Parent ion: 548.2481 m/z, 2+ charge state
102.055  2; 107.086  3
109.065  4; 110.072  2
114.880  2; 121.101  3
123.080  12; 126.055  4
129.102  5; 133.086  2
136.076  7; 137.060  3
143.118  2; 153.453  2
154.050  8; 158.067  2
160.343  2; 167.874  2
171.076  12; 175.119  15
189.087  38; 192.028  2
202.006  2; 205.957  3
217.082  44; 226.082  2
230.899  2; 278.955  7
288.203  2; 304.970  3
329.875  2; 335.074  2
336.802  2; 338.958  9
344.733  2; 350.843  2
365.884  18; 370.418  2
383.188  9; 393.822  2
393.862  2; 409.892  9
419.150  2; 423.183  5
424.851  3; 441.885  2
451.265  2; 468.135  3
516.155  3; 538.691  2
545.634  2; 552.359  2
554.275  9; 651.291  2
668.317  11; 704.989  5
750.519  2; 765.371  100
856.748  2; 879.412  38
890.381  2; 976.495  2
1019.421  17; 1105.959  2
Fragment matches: 102.055 [immonium E]; 136.076 [immonium Y]; 175.119 [y(1)]; 189.087 [a(2)]; 217.082 [b(2)]; 288.203 [y(2)]; 383.188 [y(6)(2+)]; 451.265 [y(3)]; 554.275 [y(4)]; 651.291 [y(5)-17]; 668.317 [y(5)]; 765.371 [y(6)]; 879.412 [y(7)]
Potential peptides:
1. SENPNCYIR (confidence 0.99)
Monoisotopic mass: 1094.4815 Da | Mass error: +0.1 ppm | Matched intensity: 59% | Cleavages seen: 7 of 8 | Protein's organism: Synechocystis sp. | Measured neutral mass: 1094.482 Da

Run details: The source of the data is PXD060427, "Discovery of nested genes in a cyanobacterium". The sample comes from Synechocystis sp. PCC 6803. Recorded for this sample: strain: PCC 6803; material: cells; genotype: wild type with plasmid pVZ322S expressing Slr1079-3xFLAG; treatment: bait: Slr1079-3xFLAG; time: 24 h after rhamnose induction; medium: CD medium (high-density cultivation); extract: anti-FLAG co-immunoprecipitation eluate. Protease for the digest: trypsin. Instrument used: Q Exactive HF. The peak lists were processed by MaxQuant, which moves fragments of known charge to their 1+ m/z.